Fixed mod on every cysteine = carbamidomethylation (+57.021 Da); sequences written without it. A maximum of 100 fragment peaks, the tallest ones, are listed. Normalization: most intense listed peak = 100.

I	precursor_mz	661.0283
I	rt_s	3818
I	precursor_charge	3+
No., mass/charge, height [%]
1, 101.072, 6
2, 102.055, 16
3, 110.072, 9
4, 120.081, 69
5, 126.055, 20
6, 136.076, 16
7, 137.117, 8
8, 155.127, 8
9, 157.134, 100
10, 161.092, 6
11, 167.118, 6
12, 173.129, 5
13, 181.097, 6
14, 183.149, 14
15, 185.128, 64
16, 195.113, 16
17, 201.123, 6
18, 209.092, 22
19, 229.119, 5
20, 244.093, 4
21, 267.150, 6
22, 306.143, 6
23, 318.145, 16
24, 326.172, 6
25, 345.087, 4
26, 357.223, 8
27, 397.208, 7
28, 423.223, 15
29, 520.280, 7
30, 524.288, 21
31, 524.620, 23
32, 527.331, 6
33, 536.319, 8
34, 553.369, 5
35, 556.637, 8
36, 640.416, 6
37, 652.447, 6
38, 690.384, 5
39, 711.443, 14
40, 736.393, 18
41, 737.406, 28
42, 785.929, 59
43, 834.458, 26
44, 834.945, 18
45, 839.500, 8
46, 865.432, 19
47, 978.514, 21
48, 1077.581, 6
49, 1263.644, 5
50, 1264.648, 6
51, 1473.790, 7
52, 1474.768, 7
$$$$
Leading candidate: AIEPPPLDAVIEAEHTLR(+10), secure, 99%
Elemental formula: C82[13C]6H143N19[15N]4O28 | Precursor error: +3.8 ppm | Explained intensity: 57% | Cleavages seen: 10 of 17
Fragment ions: 536.32 (y4); 736.39 (y6); 865.43 (y7); 978.51 (y8); 1077.58 (y9); 1263.64 (y11); 1473.79 (y13); 737.41 (y13++); 785.93 (y14++); 834.46 (y15++); 556.64 (y15+++); 185.13 (b2); 167.12 (b2-H2O); 157.13 (a2); 195.11 (internal PP); 201.12 (internal LD-CO); 229.12 (internal LD); 326.17 (internal PLD); 397.21 (internal PLDA); 423.22 (internal PPLD); 102.06 (imm(E)); 110.07 (imm(H)); 1264.65 (y11 M+1)

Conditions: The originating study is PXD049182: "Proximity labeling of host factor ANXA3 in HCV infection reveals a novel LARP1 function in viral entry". Conditions of this sample: organism: Homo sapiens; hepatitis C virus; strain: Huh7.5; material: cell lysate streptavidin pull-down; extract: biotinylated proteins, streptavidin enrichment, in-gel trypsin digest. The proteins underwent trypsin digestion. Spectra from Q Exactive, fragmentation method HCD.